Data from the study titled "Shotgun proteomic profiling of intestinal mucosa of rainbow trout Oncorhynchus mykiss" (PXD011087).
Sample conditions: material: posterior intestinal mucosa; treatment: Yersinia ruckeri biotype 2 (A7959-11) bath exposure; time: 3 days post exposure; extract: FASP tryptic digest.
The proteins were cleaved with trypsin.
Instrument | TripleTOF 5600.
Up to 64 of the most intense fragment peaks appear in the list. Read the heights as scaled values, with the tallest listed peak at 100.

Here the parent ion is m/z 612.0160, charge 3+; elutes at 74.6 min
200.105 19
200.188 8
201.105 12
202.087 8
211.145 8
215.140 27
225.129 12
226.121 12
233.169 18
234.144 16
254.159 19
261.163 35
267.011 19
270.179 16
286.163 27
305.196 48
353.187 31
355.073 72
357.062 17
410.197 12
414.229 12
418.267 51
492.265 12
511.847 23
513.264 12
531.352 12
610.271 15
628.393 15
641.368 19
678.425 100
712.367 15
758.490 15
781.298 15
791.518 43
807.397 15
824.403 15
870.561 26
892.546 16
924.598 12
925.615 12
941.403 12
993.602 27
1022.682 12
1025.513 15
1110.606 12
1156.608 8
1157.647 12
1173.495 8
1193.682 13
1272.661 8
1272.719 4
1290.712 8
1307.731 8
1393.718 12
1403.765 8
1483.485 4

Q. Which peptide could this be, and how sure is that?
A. TLAQLNAETTLFIIASK
Estimated probability: 0.99

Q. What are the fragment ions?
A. y2 (234.144), y4 (418.267), y5 (531.352), y6 (678.425), y7 (791.518), y8 (892.546), y9 (993.602), y11 (1193.682), y12 (1307.731), b2 (215.140), b4 (414.229), b6 (641.368), b11 (1156.608), y12-NH3 (1290.712), y13-NH3 (1403.765), b8-NH3 (824.403), b10-H2O (1025.513)

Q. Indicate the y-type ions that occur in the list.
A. y2, y4, y5, y6, y7, y8, y9, y11 and y12.

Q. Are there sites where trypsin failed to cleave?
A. Zero.

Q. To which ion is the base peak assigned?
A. m/z 678.425 is labelled y6, which refers to the last 6 residues (FIIASK), charge 1+.

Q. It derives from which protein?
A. Glucose-6-phosphate isomerase (gpia, A0A8C7PFP7), residues 233 to 249.